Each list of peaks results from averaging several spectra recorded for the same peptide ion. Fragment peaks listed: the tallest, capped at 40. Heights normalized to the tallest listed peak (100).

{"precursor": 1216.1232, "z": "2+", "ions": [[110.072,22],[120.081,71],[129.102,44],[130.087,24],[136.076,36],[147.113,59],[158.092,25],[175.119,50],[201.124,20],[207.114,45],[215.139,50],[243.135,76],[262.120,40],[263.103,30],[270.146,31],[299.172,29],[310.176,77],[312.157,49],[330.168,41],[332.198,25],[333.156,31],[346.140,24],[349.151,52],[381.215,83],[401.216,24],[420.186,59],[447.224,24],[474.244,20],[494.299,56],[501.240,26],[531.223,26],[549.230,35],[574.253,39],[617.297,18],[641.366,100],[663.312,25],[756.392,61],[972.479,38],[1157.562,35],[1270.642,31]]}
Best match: LESFNAVSSLILGQSEN[Deamidated]FIAYK (prob. 99%)
PTMs: deamidation on N17
Molecular formula: C111H171N25O36
Monoisotopic mass: 2430.2319 Da
Explained intensity: 78%
Order not shown by the fragments: L1-E2, F4-I11, G13-Q14, S15-E16
Ion assignments: 147.113 y1, 310.176 y2, 381.215 y3, 494.299 y4, 641.366 y5, 756.392 y6, 972.479 y8, 1157.562 y10, 1270.642 y11, 243.135 b2, 330.168 b3, 129.102 y1-H2O, 130.087 y1-NH3, 312.157 b3-H2O, 574.253 b5-NH3, 215.139 a2, 201.124 internal SL, 262.120 internal FN, 263.103 internal N[Deamidated]F, 299.172 internal LGQ, 332.198 internal FIA, 333.156 internal FNA, 349.151 internal SFN, 420.186 internal SFNA, 447.224 internal N[Deamidated]FIA, 120.081 imm F, 136.076 imm Y

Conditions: In terms of species, the sample is from Escherichia coli. Fragmentation used: HCD.